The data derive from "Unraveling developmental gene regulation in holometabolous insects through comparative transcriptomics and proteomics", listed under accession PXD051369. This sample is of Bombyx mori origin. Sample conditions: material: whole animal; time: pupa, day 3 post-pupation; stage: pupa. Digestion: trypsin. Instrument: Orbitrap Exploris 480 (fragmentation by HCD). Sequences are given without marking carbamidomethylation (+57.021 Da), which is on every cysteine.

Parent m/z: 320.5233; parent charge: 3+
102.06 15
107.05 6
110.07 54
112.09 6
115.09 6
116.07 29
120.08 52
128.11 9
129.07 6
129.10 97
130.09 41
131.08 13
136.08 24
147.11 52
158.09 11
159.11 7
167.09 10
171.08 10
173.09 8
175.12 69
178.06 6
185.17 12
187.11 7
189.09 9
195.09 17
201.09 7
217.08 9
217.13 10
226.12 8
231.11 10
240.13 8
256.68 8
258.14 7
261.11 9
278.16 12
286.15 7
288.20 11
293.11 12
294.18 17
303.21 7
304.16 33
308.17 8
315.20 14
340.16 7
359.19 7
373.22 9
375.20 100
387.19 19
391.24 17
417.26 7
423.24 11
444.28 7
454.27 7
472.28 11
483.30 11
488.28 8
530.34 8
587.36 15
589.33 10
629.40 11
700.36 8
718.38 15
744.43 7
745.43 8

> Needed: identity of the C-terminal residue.
Arginine, R.

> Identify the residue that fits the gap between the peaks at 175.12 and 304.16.
The peaks are 129.04 apart, matching glutamate (E) with residue mass 129.04.

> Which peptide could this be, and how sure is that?
IKETLAER (confidence 0.99)

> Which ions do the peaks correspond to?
{"375.20": "y3", "175.12": "y1", "304.16": "y2", "718.38": "y6", "102.06": "Imm-E", "472.28": "b4", "158.09": "y1-17", "589.33": "y5", "488.28": "y4", "700.36": "y6-18", "454.27": "b4-18", "444.28": "a4", "286.15": "y2-18", "359.19": "KET internal", "112.09": "Imm-R-17"}

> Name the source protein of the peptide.
Dynein heavy chain, cytoplasmic (A0A8R2M4E9), residues 2104 to 2111 (other genes whose proteins hold it: 4).

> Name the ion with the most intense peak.
m/z 375.20 is y3: the last 3 residues (AER), charge 1+.

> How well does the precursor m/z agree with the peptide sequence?
The error is +3.5 ppm, given a calculated m/z of 320.5222.